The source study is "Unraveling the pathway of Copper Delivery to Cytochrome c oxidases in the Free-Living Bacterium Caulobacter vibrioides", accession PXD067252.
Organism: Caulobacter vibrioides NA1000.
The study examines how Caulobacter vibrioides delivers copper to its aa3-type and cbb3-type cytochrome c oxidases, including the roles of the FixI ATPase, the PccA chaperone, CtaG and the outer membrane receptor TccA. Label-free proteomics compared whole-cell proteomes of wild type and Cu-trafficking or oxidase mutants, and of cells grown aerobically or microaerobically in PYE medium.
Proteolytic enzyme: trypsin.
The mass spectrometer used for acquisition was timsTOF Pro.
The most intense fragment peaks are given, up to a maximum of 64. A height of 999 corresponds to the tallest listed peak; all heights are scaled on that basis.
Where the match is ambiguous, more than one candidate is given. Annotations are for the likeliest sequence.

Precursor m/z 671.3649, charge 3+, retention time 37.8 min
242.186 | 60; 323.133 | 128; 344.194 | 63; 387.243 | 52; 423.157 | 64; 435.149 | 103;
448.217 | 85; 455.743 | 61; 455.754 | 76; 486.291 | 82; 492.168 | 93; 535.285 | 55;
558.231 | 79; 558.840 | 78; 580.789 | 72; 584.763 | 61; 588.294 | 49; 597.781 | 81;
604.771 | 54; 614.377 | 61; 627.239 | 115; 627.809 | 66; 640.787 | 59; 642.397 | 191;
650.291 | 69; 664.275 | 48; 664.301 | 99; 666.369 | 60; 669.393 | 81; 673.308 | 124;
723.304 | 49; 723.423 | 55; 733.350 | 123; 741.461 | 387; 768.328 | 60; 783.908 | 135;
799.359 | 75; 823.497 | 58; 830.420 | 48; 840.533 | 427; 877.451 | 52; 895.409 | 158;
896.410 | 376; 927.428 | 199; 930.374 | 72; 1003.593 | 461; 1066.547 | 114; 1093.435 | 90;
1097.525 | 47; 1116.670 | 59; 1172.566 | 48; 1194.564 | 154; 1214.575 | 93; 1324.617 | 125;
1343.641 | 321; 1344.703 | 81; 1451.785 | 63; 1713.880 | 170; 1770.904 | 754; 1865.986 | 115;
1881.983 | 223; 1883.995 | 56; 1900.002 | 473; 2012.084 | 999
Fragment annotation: y4 486.291, y5 642.397, y6 741.461, y7 840.533, y8 1003.593, y9 1116.670, y9^2+ 558.840, y12 1451.785, y13^2+ 783.908, y14 1713.880, y15 1770.904, b2 242.186, b7 733.350, b8 896.410, b10 1172.566, b16 1865.986, y7-NH3 823.497, y15-NH3^2+ 877.451, y16-NH3 1881.983, b11-NH3^2+ 627.809, precursor 2012.084, int GFDD 435.149, int KGFD 448.217
Peptide candidates:
1. LKGFDDGYLYVVRPIEK, probability 99%
Mods: none | Calculated mass: 2011.0779 Da | Error: -2.5 ppm | Intensity explained: 56% | Taxon: Caulobacter vibrioides | Neutral mass: 2011.073 Da | Order taken from the database: L1-K2, D6-G7, P14-E16